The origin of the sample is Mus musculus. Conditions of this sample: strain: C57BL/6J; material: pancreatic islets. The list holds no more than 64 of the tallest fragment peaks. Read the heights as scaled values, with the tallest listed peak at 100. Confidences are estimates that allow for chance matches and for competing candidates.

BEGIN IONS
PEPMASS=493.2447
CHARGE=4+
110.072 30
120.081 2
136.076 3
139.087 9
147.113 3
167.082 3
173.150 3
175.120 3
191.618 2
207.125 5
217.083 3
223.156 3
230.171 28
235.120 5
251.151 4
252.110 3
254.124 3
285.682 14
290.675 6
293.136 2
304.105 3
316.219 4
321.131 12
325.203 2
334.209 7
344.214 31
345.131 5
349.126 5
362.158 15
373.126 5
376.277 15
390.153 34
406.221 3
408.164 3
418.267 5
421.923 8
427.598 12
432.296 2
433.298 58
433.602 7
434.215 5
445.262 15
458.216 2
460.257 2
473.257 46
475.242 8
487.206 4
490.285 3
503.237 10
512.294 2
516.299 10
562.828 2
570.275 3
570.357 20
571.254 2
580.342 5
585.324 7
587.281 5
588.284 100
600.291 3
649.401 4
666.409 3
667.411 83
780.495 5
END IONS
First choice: (+229.16)-NEDPSS(+79.97)NHLPHGK(+229.16)
How sure: about even
Other contenders: (+229.16)-NEDPS(+79.97)SNHLPHGK(+229.16) [about even]
The peaks do not settle the modification site.
From protein: Protein GOLM2 (Golm2, Q6P2L7)
Residues: 227-239
What each peak is for the first candidate: 588.284 = b3, 667.411 = y4, 433.298 = y2, 473.257 = b2, 344.214 = b1, 110.072 = immonium H, 230.171 = whole tag, 570.357 = y3, 376.277 = y1, 445.262 = a2, 285.682 = y3++, 516.299 = y7++, 334.209 = y4++, 235.120 = internal PH, 780.495 = y5, 207.125 = internal PH-CO, 316.219 = a1, 649.401 = y4-H2O, 251.151 = internal HL, 223.156 = internal HL-CO, 570.275 = b3-H2O, 252.110 = internal NH, 571.254 = b3-NH3